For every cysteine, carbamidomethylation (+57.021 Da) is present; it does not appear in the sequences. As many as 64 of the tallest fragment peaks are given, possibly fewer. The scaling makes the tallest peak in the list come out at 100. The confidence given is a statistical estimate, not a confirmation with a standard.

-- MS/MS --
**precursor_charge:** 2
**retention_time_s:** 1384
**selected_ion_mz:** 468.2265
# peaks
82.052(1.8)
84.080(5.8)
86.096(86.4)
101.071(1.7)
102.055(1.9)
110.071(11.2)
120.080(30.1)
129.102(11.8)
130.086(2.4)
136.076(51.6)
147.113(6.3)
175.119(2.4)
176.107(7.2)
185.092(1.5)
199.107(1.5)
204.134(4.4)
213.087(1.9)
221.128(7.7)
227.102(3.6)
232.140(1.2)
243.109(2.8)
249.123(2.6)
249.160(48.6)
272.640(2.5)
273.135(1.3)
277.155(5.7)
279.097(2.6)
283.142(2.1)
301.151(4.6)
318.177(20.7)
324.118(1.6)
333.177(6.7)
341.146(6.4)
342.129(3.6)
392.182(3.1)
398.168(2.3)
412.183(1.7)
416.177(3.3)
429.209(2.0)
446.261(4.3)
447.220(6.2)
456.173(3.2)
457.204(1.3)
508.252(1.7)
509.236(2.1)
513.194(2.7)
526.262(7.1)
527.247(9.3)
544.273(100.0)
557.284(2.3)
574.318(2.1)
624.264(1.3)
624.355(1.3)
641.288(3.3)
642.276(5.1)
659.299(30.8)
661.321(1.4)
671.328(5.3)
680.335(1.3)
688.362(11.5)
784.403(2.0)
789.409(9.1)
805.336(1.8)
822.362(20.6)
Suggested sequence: IYDPENGK (prob. 0.99)
Mods: none
Elemental formula: C41H62N10O15
Precursor error: -1.2 ppm
Matched intensity: 78%
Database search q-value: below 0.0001
Assignments: [(84.080, "K-NH3 immonium"), (86.096, "L/I immonium"), (102.055, "E immonium"), (129.102, "y(1)-H2O"), (130.086, "y(1)-NH3"), (136.076, "Y immonium"), (147.113, "y(1)"), (185.092, "internal DP-CO"), (199.107, "internal PE-CO"), (204.134, "y(2)"), (213.087, "internal DP"), (227.102, "internal PE"), (249.160, "a(2)"), (272.640, "y(5)++"), (277.155, "b(2)"), (279.097, "internal YD"), (301.151, "y(3)-NH3"), (318.177, "y(3)"), (324.118, "internal DPE-H2O"), (341.146, "internal PEN"), (342.129, "internal DPE"), (392.182, "b(3)"), (398.168, "internal PENG"), (429.209, "y(4)-H2O"), (447.220, "y(4)"), (456.173, "internal DPEN"), (526.262, "y(5)-H2O"), (527.247, "y(5)-NH3"), (544.273, "y(5)"), (641.288, "y(6)-H2O"), (642.276, "y(6)-NH3"), (659.299, "y(6)"), (805.336, "y(7)-NH3"), (822.362, "y(7)")]
Likely also present: FTNQIGEK [z=2] - b(2) 249.123, y(3) 333.177, y(4) 446.261, y(5) 574.318, y(6) 688.362, y(7) 789.409

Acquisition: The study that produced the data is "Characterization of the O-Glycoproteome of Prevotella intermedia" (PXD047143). The sample material stems from Prevotella intermedia ATCC 25611 = DSM 20706. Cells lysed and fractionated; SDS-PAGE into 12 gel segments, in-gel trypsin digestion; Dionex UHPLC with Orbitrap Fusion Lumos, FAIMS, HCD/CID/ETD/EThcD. Sample details: strain: ATCC 25611. The digesting enzyme was trypsin. Mass spectrometer: Orbitrap Fusion Lumos.